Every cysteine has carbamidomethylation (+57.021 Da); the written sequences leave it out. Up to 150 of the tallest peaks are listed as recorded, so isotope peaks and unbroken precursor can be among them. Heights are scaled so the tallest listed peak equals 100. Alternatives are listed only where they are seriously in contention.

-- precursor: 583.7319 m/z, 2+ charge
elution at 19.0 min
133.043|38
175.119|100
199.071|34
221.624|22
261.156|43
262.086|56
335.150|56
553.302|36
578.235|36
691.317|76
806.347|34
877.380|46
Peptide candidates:
1. CEADINECR (high)
Mods: only the fixed ones | Molecular formula: C43H71N15O19S2 | Calculated monoisotopic mass: 1165.4492 Da | Precursor mass error: +0.0 ppm | Matched intensity: 77% | Cleavages seen: 6 of 8 | From protein: Neurogenic locus notch homolog protein 3 (NOTCH3, A0A9L0TNV8) | Order taken from the database: C1-E2, N6-E7
Fragment assignments: y1 at 175.119, y2 at 335.150, y4 at 578.235, y5 at 691.317, y6 at 806.347, y7 at 877.380, a1 at 133.043, a2 at 262.086

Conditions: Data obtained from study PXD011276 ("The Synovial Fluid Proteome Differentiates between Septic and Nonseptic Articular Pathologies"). The origin of the sample is Equus caballus. Sample conditions: material: synovial fluid; health: osteochondrosis; extract: ProteoMiner low-abundance protein enrichment, on-bead tryptic digest. Cleavage enzyme: trypsin. Spectra were acquired on Q Exactive.